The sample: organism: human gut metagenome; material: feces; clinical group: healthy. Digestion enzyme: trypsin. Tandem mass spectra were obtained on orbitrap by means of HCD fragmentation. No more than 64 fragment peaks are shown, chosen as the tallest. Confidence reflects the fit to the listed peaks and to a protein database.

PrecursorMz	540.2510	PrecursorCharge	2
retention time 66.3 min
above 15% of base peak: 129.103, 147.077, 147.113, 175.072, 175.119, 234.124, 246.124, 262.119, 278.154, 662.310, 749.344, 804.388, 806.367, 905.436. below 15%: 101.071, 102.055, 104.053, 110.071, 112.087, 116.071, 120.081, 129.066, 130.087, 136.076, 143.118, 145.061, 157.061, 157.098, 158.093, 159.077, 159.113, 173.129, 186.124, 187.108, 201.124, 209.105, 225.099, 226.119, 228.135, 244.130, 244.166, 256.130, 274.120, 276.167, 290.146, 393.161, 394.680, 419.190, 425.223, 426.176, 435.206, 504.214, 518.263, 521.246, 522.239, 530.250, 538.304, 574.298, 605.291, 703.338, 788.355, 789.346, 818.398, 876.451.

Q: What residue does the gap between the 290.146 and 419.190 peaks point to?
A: Subtraction gives 129.044, which matches the residue mass of glutamate (E) (129.043).

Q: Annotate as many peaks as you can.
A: y1 +R (175.119) | y2 +D (290.146) | y3 +E (419.190) | y4 +V (518.263) | y5 +S (605.291) | y6 +G (662.310) | y7 +S (749.344) | y8 +G (806.367) | y9 +V (905.436) | b2 +SS (175.072) | y1-NH3 (158.093) | y8-H2O (788.355) | y8-NH3 (789.346) | y8-H2O²⁺ (394.680) | b2-H2O (157.061) | b3-H2O (256.130) | a2 (147.077) | int. VG-CO (129.103) | int. GS (145.061) | int. VG (157.098) | int. SV-CO (159.113) | int. SV (187.108) | int. SVG-H2O (226.119) | int. SVG (244.130) | immonium E (102.055) | immonium R-NH3 (112.087)

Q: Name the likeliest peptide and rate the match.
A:
* SSVGSGSVEDR [0.99]

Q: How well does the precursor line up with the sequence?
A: Calc. m/z 540.2518, error -1.5 ppm.

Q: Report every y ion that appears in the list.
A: y1, y2, y3, y4, y5, y6, y7, y8 and y9.